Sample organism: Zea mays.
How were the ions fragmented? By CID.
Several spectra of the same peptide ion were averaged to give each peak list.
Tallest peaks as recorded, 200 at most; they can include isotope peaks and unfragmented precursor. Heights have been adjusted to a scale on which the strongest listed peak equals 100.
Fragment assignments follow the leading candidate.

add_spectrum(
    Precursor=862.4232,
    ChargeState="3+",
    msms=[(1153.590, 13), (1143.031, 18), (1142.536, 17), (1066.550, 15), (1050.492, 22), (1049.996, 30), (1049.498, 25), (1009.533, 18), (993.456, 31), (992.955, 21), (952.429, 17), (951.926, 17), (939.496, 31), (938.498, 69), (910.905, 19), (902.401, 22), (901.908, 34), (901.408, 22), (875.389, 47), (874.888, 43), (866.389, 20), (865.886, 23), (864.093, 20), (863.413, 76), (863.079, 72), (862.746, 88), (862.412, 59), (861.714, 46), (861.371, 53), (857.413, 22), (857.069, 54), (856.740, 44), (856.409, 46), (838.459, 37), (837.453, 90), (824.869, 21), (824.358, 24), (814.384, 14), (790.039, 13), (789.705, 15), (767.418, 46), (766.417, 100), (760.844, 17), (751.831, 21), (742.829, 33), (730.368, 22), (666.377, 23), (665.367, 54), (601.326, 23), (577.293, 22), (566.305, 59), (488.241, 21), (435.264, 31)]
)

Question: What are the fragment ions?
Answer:
435.26	y3 +FLR
566.31	y4 +M
665.37	y5 +V
766.42	y6 +T
837.45	y7 +A
938.50	y8 +T
1009.53	y9 +A
1066.55	y10 +G
1153.59	y11 +S
577.29	y11^2
992.96	y18^2
1049.50	y19^2 +L
1142.54	y20^2 +W
488.24	b4
601.33	b5 +L
730.37	b6 +E
824.36	b15^2
874.89	b16^2 +T
751.83	b13-NH3^2
865.89	b16-H2O^2
901.41	b17-H2O^2
901.91	b17-NH3^2
951.93	b18-H2O^2
856.41	prec-H2O^3
862.41	prec^3
666.38	y5+i
767.42	y6+i
824.87	b15^2+i
838.46	y7+i
856.74	prec-H2O^3+i
857.07	prec-H2O^3+2i
857.41	prec-H2O^3+3i
862.75	prec^3+i
863.08	prec^3+2i
863.41	prec^3+3i
866.39	b16-H2O^2+i
875.39	b16^2+i
902.40	b17-NH3^2+i
939.50	y8+i
952.43	b18-H2O^2+i
993.46	y18^2+i
1050.00	y19^2+i
1050.49	y19^2+2i
1143.03	y20^2+i

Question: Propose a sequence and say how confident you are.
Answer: LSTWLEQTDKDDSGATATVMFLR
Estimated probability: 99%

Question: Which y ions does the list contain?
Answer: y3, y4, y5, y6, y7, y8, y9, y10, y11, y18, y19 and y20.

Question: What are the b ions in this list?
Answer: b4, b5, b6, b15 and b16.

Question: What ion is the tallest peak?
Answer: m/z: 766.417 | Ion: y6 | Description: the last 6 residues (TVMFLR), charge 1+